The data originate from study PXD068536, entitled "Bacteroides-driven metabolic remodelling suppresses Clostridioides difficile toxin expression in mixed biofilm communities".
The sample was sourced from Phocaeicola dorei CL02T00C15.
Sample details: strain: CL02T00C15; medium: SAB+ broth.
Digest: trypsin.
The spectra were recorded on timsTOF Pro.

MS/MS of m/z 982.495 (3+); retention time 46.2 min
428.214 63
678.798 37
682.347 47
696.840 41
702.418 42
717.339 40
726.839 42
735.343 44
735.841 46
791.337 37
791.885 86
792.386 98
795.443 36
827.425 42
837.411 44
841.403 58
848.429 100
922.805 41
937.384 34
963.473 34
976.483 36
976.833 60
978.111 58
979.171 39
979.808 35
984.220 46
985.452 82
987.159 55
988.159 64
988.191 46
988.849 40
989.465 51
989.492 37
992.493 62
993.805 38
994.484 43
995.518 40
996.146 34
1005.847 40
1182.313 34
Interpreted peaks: -
Assignment: not identified